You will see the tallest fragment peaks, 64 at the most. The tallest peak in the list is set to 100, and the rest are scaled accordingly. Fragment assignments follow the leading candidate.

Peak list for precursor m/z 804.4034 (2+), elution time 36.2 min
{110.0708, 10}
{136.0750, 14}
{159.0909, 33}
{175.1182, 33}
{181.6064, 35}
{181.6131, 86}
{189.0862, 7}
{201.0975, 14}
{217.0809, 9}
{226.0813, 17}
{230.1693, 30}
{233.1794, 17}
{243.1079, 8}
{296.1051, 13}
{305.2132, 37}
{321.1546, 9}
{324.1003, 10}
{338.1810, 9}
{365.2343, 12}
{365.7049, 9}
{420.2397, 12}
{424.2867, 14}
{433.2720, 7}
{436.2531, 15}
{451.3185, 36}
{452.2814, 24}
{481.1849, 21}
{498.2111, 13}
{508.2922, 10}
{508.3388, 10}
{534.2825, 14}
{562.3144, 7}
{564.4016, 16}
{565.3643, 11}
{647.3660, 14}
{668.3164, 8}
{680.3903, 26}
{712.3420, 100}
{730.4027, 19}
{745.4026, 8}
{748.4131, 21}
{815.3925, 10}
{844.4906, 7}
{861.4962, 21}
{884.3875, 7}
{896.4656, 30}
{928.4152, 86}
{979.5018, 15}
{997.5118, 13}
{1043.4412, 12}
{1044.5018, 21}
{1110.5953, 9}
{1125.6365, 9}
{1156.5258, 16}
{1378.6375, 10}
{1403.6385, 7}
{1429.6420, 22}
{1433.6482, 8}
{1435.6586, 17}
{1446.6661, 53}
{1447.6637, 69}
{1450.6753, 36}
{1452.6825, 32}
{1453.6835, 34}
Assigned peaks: y1 (175.1182); y2 (338.1810); y3 (498.2111); y5 (712.3420); y7 (928.4152); y8 (1043.4412); y9 (1156.5258); b1 (452.2814); b2 (565.3643); b3 (680.3903); b5 (896.4656); b6 (997.5118); b7 (1110.5953); y2-NH3 (321.1546); y3-NH3 (481.1849); b6-H2O (979.5018); a1 (424.2867); Y immonium (136.0750); intact tag (305.2132)
Rank 1: [+304.2071]-FLDTDTIC[+57.0215]YR
Estimated confidence: 0.99
Mods: a TMTpro tag on the N-terminus and carbamidomethylation on C8
Monoisotopic mass: 1606.7986 Da
Share of listed intensity explained: 36%
Backbone bonds with an ion: 8 of 9
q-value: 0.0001
Neutral mass: 1606.792 Da
Order not shown by the fragments: T4-D5

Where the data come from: The sample was taken from Homo sapiens. Enzyme: trypsin. These are HCD spectra acquired on Orbitrap Eclipse.